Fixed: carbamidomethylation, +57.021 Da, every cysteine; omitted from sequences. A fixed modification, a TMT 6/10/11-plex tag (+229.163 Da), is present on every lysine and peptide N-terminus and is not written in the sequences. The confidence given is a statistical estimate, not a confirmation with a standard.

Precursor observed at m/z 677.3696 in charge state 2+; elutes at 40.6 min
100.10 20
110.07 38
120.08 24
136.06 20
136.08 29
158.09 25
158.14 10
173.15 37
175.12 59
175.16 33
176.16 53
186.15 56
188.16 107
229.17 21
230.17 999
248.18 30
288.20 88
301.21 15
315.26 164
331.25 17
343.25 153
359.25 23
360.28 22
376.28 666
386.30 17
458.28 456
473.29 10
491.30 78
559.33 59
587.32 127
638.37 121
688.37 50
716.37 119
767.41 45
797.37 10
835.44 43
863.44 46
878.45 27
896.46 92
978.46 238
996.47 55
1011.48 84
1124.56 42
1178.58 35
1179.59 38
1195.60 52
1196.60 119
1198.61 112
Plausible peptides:
- IDEEFDK, 99%
Precursor mass error: +1.3 ppm | Bond coverage: 6 of 6 | Precursor neutral mass: 1352.725 Da | Residues the ladder does not order: none
Interpreted peaks:
y1 376.28
y2 491.30
y3 638.37
y4 767.41
y5 896.46
y6 1011.48
b1 343.25
b2 458.28
b3 587.32
b4 716.37
b5 863.44
b6 978.46
y1-NH3 359.25
y2-H2O 473.29
y5-H2O 878.45
a1 315.26
a3 559.33
a4 688.37
a5 835.44
imm(F) 120.08
cleaved tag 230.17

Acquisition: Organism(s): Mus musculus. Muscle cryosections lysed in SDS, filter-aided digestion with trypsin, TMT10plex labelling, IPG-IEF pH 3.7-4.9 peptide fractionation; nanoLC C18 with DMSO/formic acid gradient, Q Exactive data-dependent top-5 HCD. Sample details: strain: C57BL/6 background; material: tibialis anterior muscle; health: mixed: healthy and Duchenne muscular dystrophy models; time: 80 weeks of age; multiplexed genotypes: wild type, mdx, mdx52 (3 mice each); fraction: IEF fraction 14. Enzyme used for proteolysis: trypsin. The instrument in this experiment was Q Exactive; ions were fragmented by HCD.